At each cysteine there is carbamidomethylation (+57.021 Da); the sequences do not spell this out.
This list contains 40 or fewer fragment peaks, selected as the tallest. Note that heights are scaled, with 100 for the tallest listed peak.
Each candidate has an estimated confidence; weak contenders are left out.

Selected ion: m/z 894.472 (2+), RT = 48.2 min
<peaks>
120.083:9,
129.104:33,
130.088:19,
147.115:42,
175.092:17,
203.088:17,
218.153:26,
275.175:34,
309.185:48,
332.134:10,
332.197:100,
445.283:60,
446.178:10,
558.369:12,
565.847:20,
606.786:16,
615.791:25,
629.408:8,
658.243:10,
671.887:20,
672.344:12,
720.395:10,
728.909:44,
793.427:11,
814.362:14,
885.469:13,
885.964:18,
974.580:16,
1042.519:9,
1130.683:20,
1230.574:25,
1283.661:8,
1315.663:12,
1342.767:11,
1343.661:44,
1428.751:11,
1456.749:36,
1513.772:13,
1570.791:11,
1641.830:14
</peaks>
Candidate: AMENPDRPFTAIIGGAK [99%]
Modified residues: none | Intensity explained: 90% | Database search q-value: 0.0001 | Organism: Brochothrix thermosphacta | Precursor neutral mass: 1786.929 Da | Order not fixed by the main ion series: A1-M2, P5-D6, P8-T10
Matched peaks: immonium F = 120.083 | y1-H2O = 129.104 | y1-NH3 = 130.088 | y1 = 147.115 | a2 = 175.092 | b2 = 203.088 | y2 = 218.153 | y3 = 275.175 | b3 = 332.134 | y4 = 332.197 | y5 = 445.283 | b4 = 446.178 | y6 = 558.369 | y11^2 = 565.847 | b11-H2O^2 = 606.786 | b11^2 = 615.791 | y7 = 629.408 | y13^2 = 671.887 | y14-NH3^2 = 720.395 | y14^2 = 728.909 | y15^2 = 793.427 | b7 = 814.362 | parent-H2O^2 = 885.469 | parent-NH3^2 = 885.964 | y10 = 974.580 | y11 = 1130.683 | b11 = 1230.574 | a12 = 1315.663 | y13 = 1342.767 | b12 = 1343.661 | a13 = 1428.751 | b13 = 1456.749 | b14 = 1513.772 | b15 = 1570.791 | b16 = 1641.830

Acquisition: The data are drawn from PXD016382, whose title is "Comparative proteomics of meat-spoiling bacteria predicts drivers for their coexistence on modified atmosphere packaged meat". Sample details: material: bacterial cells; medium: meat simulation medium; time: exponential growth phase. Protease for the digest: trypsin. Setup: Q Exactive HF-X, HCD.